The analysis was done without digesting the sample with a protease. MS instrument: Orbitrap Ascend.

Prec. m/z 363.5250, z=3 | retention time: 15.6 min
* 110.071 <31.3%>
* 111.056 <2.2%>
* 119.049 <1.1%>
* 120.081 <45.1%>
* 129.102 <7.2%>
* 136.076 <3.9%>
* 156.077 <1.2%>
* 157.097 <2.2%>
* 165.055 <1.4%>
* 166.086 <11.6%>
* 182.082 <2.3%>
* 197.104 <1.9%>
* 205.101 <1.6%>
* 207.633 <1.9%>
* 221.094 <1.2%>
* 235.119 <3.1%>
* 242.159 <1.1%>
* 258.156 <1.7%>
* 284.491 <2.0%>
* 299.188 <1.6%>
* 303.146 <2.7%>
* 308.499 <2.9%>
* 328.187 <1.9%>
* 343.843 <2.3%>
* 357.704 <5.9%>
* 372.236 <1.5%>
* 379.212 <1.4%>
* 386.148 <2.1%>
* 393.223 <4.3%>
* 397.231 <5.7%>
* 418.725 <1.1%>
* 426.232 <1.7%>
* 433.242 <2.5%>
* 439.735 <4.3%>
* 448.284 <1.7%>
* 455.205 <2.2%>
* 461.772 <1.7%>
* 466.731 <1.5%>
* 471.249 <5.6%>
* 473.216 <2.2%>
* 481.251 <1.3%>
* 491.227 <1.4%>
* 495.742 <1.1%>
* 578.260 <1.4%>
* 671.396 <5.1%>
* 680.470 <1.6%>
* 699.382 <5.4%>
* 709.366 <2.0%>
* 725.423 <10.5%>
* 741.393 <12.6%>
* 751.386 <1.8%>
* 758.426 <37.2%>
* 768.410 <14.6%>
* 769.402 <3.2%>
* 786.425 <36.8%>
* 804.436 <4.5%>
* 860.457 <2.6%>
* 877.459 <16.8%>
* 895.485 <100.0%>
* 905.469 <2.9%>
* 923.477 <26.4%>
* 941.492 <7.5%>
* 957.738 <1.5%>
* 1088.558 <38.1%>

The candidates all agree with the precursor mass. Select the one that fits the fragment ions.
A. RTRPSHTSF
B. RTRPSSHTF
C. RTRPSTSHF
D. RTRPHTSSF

Choice C (RTRPSTSHF). Per candidate, the matched b and y ions number 8 for A, 7 for B, 10 for C and 7 for D.

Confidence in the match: very strong, 99%
Peaks accounted for: 895.485 [a8], 120.081 [imm(F)], 1088.558 [precursor], 758.426 [a7], 786.425 [b7], 110.071 [imm(H)], 923.477 [b8], 768.410 [b7-H2O], 166.086 [y1], 397.231 [b3-NH3], 699.382 [b6], 671.396 [a6], 769.402 [b7-NH3], 905.469 [b8-H2O], 303.146 [y2], 473.216 [y4-H2O], 207.633 [b3²⁺], 258.156 [b2], 466.731 [y8²⁺], 491.227 [y4], 578.260 [y5]